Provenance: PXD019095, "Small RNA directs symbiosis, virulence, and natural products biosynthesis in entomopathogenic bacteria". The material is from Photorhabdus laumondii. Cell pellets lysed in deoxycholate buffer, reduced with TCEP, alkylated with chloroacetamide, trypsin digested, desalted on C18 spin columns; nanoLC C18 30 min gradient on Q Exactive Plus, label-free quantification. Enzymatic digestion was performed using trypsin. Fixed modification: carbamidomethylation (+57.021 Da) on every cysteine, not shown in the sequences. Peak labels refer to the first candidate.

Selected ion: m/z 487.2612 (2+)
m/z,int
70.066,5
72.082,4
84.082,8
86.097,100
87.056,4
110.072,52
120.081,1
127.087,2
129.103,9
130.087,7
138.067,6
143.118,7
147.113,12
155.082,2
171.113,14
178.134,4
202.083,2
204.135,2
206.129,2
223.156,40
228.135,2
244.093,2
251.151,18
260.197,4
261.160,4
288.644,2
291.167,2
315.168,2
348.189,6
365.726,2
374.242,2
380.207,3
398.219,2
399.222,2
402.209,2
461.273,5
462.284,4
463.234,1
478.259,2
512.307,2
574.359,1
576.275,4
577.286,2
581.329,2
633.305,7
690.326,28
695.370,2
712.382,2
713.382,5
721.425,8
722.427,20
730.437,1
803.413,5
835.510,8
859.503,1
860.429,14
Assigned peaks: 147.113 [y1 +K]; 204.135 [y2 +G]; 291.167 [y3 +S]; 348.189 [y4 +G]; 288.644 [y6^2 +PM]; 633.305 [y7 +G]; 690.326 [y8 +G]; 803.413 [y9 +L]; 402.209 [y9^2]; 860.429 [y10 +G]; 171.113 [b2 +LG]; 129.103 [y1-H2O]; 130.087 [y1-NH3]; 143.118 [a2]; 478.259 [p-H2O^2]; 127.087 [GP-CO internal]; 155.082 [GP internal]; 202.083 [GSG internal]; 228.135 [GLG internal]; 70.066 [imm. P]; 84.082 [imm. K-NH3]; 86.097 [imm. L/I]
Sequence: LGLGGPMGSGK
Conf.: almost certain, 99%
Modified residues: none | Calculated monoisotopic mass: 972.5063 Da | Mass error: +1.6 ppm | Share of listed intensity explained: 52% | Source protein: TIGR01777 family protein (GPY51_20445, A0A6L9JP61) | Position in protein: 183-193 | Precursor neutral mass: 972.508 Da | Residues whose order the peaks leave open: P6-M7